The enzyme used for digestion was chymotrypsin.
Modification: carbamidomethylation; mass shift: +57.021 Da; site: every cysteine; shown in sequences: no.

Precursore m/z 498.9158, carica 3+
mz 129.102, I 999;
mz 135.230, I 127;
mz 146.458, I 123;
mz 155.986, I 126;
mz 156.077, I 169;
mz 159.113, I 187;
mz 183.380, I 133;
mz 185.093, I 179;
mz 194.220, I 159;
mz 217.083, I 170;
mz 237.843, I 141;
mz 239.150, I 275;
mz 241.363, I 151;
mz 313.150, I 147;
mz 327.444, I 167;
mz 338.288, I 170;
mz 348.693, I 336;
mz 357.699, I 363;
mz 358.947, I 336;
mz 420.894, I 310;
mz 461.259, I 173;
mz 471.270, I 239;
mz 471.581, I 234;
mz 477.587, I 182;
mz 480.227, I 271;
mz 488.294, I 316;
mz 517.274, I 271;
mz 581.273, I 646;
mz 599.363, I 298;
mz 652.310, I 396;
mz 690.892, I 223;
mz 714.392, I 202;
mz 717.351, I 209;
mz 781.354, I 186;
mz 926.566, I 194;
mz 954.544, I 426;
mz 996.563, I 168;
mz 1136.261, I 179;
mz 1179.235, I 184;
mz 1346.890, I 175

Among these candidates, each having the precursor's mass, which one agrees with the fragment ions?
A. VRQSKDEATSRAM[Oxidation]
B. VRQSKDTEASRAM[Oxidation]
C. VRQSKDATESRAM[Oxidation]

Option A. Matching b and y ions: 8 for A, 6 for B and 6 for C.

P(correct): 0.99
Ions assigned: 239.150 (b2-NH3), 348.693 (b6-H2O 2+), 357.699 (b6 2+), 471.270 (b4), 477.587 (precursor-CH4SO 3+), 480.227 (y4), 517.274 (y5-CH4SO), 581.273 (y5), 599.363 (b5), 652.310 (y6), 714.392 (b6), 717.351 (y7-CH4SO), 781.354 (y7)